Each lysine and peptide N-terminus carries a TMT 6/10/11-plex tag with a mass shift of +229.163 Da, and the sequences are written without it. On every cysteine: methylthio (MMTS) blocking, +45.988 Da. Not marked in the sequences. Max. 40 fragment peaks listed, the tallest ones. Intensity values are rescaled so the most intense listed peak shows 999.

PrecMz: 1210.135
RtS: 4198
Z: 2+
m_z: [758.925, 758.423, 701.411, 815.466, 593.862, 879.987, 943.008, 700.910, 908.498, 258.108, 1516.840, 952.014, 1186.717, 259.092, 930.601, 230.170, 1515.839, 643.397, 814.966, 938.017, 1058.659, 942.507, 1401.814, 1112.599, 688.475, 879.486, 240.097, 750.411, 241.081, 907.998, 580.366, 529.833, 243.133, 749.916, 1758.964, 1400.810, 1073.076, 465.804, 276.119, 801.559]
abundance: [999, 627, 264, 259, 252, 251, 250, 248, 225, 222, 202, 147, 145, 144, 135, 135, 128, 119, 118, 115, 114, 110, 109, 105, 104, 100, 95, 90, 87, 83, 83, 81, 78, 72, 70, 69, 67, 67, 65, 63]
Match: TKLEQQVDDLEGSLEQE
P(correct): 0.99
Elemental formula: C97[13C]8H173N23[15N]2O39
Bond coverage: 11 of 16
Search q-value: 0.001
Precursor neutral mass: 2418.255 Da
Residues the ladder does not order: T1-K2, V7-D8, S13-E15, Q16-E17
Peaks accounted for:
| m/z | ion |
|---|---|
| 230.17 | cleaved tag |
| 243.13 | LE internal |
| 258.11 | y2-H2O |
| 259.09 | y2-NH3 |
| 276.12 | y2 |
| 688.48 | b2 |
| 700.91 | b8^2 |
| 701.41 | b8^2+i |
| 749.92 | b9-NH3^2 |
| 750.41 | b9-NH3^2+i |
| 758.42 | b9^2 |
| 758.93 | b9^2+i |
| 801.56 | b3 |
| 814.97 | b10^2 |
| 879.49 | b11^2 |
| 908.00 | b12^2 |
| 930.60 | b4 |
| 942.51 | b13-H2O^2 |
| 943.01 | b13-NH3^2 |
| 1058.66 | b5 |
| 1186.72 | b6 |
| 1400.81 | b8 |
| 1401.81 | b8+i |
| 1515.84 | b9 |
| 1516.84 | b9+i |

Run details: Sample from Mus musculus. Conditions of this sample: strain: C57BL/6J; material: quadriceps muscle; extract: TiO2 phosphopeptide enrichment (acetyl-lysine flow-through); sex: female; mixed groups: young, aged, aged + Corylin, pooled reference. Digestion was done with trypsin. Which instrument? Orbitrap Fusion Lumos.